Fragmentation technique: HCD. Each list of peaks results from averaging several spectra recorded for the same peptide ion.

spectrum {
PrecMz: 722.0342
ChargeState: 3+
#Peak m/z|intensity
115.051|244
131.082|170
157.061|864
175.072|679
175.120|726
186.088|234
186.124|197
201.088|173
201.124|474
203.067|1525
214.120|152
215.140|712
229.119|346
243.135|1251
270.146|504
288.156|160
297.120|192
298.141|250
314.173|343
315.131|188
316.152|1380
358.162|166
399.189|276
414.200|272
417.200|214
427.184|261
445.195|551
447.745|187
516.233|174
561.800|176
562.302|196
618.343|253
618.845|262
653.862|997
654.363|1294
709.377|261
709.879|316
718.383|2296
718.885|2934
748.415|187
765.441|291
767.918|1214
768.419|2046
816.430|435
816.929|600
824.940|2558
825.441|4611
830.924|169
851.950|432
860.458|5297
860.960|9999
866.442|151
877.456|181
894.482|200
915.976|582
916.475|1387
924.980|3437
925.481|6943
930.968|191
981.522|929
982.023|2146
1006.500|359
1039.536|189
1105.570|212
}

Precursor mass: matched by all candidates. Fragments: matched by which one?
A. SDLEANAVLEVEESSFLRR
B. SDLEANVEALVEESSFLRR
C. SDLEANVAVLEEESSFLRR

B, SDLEANVEALVEESSFLRR. Count of matched b and y ions: 14 for A, 17 for B and 14 for C.

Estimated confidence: near certain
Assigned peaks: 175.072: a2, 175.120: y1, 186.088: internal AN, 186.124: internal NV-CO, 201.088: internal EA, 201.124: internal DL-CO, 203.067: b2, 214.120: internal NV, 215.140: internal LE-CO, 229.119: internal DL, 243.135: internal LE, 288.156: a3, 297.120: internal EAN-H2O, 298.141: b3-H2O, 314.173: internal LEA, 315.131: internal EAN, 316.152: b3, 358.162: internal DLE, 414.200: internal EANV, 417.200: a4, 427.184: b4-H2O, 445.195: b4, 447.745: y7(2+), 516.233: b5, 561.800: y9(2+), 562.302: y9(2+) iso1, 618.343: y10(2+), 618.845: y10(2+) iso1, 653.862: y11(2+), 654.363: y11(2+) iso1, 709.377: y12-H2O(2+), 709.879: y12-H2O(2+) iso1, 718.383: y12(2+), 718.885: y12(2+) iso1, 748.415: y6-NH3, 765.441: y6, 767.918: y13(2+), 768.419: y13(2+) iso1, 816.430: y14-NH3(2+), 816.929: y14-NH3(2+) iso1, 824.940: y14(2+), 825.441: y14(2+) iso1, 851.950: y15-NH3(2+), 860.458: y15(2+), 860.960: y15(2+) iso1, 877.456: y7-NH3, 894.482: y7, 915.976: y16-H2O(2+), 916.475: y16-NH3(2+), 924.980: y16(2+), 925.481: y16(2+) iso1, 981.522: y17(2+), 982.023: y17(2+) iso1, 1006.500: y8-NH3, 1105.570: y9-NH3